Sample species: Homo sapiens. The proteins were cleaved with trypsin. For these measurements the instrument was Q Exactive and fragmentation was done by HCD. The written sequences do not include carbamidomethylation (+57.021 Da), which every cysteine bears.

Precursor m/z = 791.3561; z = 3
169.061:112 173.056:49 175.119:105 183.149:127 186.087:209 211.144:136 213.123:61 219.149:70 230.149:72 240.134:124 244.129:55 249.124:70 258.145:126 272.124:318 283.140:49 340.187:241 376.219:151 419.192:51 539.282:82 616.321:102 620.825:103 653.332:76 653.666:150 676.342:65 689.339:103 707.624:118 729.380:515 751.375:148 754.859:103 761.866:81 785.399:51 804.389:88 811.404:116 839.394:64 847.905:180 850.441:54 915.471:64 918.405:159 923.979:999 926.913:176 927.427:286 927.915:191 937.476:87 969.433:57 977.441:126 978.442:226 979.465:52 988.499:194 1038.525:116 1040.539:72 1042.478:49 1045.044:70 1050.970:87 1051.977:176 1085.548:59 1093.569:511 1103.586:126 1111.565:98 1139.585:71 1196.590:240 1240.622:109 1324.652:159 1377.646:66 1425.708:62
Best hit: GDVFTCS(-18.01)VM(+15.99)HEALHNHYTQK - 80%; else GDVFT(-18.01)CSVM(+15.99)HEALHNHYTQK - 5%; else none of these - 15%
The site of the modification is ambiguous.
Peak identities (first sequence): b2 173.06, a3 244.13, y2-17 258.15, b3 272.12, y3 376.22, b4 419.19, y4 539.28, y5 676.34, y11^2 689.34, y15-17^2 918.41, y15^2 926.91, y16^2 977.44, y8 1040.54, y17^2 1050.97, y9-18 1093.57, y9 1111.57, y10 1240.62